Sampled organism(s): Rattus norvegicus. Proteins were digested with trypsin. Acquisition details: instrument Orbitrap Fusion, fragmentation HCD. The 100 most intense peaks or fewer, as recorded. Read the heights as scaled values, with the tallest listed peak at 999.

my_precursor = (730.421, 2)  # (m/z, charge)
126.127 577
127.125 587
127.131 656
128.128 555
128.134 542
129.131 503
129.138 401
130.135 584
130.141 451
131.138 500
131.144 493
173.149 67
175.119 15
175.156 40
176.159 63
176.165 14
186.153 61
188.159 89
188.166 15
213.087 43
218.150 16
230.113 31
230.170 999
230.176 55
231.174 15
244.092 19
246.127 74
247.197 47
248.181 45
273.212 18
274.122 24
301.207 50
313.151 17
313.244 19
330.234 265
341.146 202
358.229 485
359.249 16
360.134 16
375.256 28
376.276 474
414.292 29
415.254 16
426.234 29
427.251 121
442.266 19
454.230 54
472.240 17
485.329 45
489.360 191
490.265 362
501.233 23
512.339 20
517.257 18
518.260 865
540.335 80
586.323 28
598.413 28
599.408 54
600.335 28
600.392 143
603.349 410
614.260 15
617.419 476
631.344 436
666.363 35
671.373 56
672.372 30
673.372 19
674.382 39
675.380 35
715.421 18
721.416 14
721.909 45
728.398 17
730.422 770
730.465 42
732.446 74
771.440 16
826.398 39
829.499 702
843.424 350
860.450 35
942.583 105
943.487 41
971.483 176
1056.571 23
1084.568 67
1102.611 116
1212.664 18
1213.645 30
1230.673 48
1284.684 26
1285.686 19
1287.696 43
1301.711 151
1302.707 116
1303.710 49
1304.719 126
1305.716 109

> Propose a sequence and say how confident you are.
{"(tmt)-QC(cam)LPDQLK(tmt)": "firm"}

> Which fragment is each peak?
126.13 (reporter ion) | 127.13 (reporter ion) | 127.13 (reporter ion) | 128.13 (reporter ion) | 128.13 (reporter ion) | 129.13 (reporter ion) | 129.14 (reporter ion) | 130.14 (reporter ion) | 130.14 (reporter ion) | 131.14 (reporter ion) | 131.14 (reporter ion) | 213.09 (int. PD) | 230.17 (tag ion) | 231.17 (tag ion iso1) | 244.09 (int. DQ) | 246.13 (int. C(cam)L-CO) | 274.12 (int. C(cam)L) | 330.23 (a1) | 341.15 (int. PDQ) | 358.23 (b1) | 359.25 (y1-NH3) | 376.28 (y1) | 415.25 (y5^2+) | 454.23 (int. LPDQ) | 489.36 (y2) | 490.27 (a2) | 501.23 (b2-NH3) | 518.26 (b2) | 599.41 (y3-H2O) | 600.39 (y3-NH3) | 603.35 (a3) | 617.42 (y3) | 631.34 (b3) | 715.42 (y4-NH3) | 721.42 (parent-H2O^2+) | 721.91 (parent-NH3^2+) | 728.40 (b4) | 730.42 (parent^2+) | 732.45 (y4) | 826.40 (b5-NH3) | 829.50 (y5) | 843.42 (b5) | 942.58 (y6) | 943.49 (a6) | 971.48 (b6) | 1056.57 (a7) | 1084.57 (b7) | 1102.61 (y7)

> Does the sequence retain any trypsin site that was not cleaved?
Count: 0.

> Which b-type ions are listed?
b1, b2, b3, b4, b5, b6 and b7.